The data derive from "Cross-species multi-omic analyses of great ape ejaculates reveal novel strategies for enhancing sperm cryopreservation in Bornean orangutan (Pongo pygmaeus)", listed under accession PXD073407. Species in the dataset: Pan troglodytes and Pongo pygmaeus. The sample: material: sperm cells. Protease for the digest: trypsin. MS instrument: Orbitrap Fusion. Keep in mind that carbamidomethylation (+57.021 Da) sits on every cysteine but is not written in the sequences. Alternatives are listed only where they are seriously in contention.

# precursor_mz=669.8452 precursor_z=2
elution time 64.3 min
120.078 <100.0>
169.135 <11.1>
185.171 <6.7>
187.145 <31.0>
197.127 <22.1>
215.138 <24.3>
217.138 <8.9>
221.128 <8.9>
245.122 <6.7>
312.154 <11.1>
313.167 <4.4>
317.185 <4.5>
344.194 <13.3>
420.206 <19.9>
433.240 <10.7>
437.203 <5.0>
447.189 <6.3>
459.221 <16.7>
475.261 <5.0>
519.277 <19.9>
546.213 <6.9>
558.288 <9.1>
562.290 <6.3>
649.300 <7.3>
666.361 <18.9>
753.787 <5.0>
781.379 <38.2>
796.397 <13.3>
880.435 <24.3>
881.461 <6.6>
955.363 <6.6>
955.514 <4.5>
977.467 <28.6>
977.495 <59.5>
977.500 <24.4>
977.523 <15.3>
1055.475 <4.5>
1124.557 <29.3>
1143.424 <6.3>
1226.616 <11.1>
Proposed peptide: ITFPVDFVTGDK
Confidence: near certain, 99%
Modified residues: none
Formula: C63H95N13O19
Precursor error: -8.1 ppm
Explained intensity: 63%
Cleavages seen: 6 of 11
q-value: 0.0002
Neutral mass: 1337.676 Da
Order not shown by the fragments: I1-T2, D6-F7, T9-K12
Annotated peaks:
120.078: immonium F
187.145: a2
197.127: b2-H2O
215.138: b2
312.154: int(PVD)
344.194: b3-H2O
420.206: y4
459.221: int(FPVD)
519.277: y5
558.288: int(PVDFV)
781.379: y7
880.435: y8
977.495: y9
1124.557: y10